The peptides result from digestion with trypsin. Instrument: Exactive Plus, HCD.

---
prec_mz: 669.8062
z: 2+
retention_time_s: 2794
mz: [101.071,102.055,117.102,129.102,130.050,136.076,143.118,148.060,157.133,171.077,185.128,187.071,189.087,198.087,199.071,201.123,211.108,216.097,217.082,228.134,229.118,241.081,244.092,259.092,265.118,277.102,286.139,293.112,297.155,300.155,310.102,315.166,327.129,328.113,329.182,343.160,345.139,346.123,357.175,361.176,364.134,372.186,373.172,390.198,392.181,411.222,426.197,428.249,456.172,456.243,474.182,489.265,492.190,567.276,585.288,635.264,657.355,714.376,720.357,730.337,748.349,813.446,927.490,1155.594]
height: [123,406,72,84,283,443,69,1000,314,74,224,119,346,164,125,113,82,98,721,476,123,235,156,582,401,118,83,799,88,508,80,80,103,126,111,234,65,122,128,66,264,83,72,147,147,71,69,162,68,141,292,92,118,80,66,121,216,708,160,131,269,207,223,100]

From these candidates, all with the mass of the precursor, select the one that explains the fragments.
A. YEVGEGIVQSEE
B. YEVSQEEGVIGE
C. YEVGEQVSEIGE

A - YEVGEGIVQSEE. b and y ions matched in the spectrum: 8 for A, 3 for B and 3 for C.

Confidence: 99%
Fragment ions: 148.06 (y1+), 293.11 (b2+), 259.09 (y2-H2O+), 300.16 (internal EGI), 136.08 (imm Y), 102.06 (imm E), 265.12 (a2+), 474.18 (y4-H2O+), 130.05 (y1-H2O+), 748.35 (b7+), 364.13 (y3+), 343.16 (internal VGEG), 428.25 (internal IVQS), 720.36 (a7+), 244.09 (internal GEG), 392.18 (b3+), 730.34 (b7-H2O+), 357.18 (internal GEGI), 101.07 (imm Q), 346.12 (y3-H2O+), 635.26 (b6+), 277.10 (y2+), 492.19 (y4+), 327.13 (internal QSE-H2O), 297.16 (internal VQS-H2O), 286.14 (internal EVG), 315.17 (internal VQS), 345.14 (internal QSE)